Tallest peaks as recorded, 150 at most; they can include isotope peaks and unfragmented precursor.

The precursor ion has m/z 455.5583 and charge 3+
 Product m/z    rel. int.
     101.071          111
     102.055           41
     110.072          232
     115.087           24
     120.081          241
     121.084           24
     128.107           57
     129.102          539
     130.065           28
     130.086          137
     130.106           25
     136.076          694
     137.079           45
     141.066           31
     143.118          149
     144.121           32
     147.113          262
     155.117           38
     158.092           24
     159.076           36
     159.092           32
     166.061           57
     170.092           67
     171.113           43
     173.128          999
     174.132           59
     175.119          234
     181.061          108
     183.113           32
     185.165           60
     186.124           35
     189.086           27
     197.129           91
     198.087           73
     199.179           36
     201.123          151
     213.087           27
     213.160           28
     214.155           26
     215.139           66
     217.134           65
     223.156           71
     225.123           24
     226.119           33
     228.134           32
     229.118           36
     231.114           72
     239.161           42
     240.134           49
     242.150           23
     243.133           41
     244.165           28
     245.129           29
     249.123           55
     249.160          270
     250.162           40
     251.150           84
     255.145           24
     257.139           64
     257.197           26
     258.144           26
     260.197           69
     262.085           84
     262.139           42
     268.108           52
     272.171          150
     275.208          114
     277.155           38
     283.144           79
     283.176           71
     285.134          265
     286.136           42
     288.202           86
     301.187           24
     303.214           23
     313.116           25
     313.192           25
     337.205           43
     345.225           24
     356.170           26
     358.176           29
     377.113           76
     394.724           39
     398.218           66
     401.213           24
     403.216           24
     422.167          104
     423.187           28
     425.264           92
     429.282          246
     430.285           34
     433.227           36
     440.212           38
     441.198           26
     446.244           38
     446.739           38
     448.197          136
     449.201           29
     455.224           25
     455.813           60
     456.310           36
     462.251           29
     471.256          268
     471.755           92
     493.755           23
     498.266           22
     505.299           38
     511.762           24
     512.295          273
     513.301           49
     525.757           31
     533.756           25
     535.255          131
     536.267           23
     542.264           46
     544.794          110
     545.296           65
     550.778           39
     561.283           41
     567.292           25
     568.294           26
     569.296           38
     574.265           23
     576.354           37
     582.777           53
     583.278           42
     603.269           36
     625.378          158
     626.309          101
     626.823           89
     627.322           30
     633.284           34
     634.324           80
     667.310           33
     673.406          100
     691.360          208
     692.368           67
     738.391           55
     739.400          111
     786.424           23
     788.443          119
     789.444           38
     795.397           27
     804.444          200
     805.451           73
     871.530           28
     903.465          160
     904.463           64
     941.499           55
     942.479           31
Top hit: TVNM[Oxidation]DYLSHIR - confident, 99%
Chemical formula: C58H93N17O19S
Calculated monoisotopic mass: 1363.6554 Da
Error: -1.7 ppm
Share of listed intensity explained: 32%
Bonds covered: 9 of 10
Organism: Mus musculus
Order taken from the database: T1-V2
Peaks accounted for: 110.07 imm. H | 136.08 imm. Y | 137.08 imm. Y M+1 | 158.09 y1-NH3 | 173.13 a2 | 174.13 a2 M+1 | 175.12 y1 | 183.11 b2-H2O | 201.12 b2 | 288.20 y2 | 313.19 y5(2+) | 377.11 internal NM[Oxidation]D | 394.72 y6(2+) | 425.26 y3 | 493.76 y8-CH4SO(2+) | 512.30 y4 | 513.30 y4 M+1 | 525.76 y8(2+) | 550.78 y9-CH4SO(2+) | 574.27 y9-NH3(2+) | 582.78 y9(2+) | 583.28 y9(2+) M+1 | 625.38 y5 | 788.44 y6 | 789.44 y6 M+1 | 903.47 y7 | 904.46 y7 M+1

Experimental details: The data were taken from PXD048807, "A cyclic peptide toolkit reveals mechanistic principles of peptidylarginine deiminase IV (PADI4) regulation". The biological material was derived from Mus musculus. Recorded for this sample: strain: E14 mouse embryonic stem cells; material: cell lysate; genotype: stable expression of human PADI4; extract: cyclic peptide pull-down. The protease used was trypsin. Instrument = Q Exactive; fragmentation = HCD.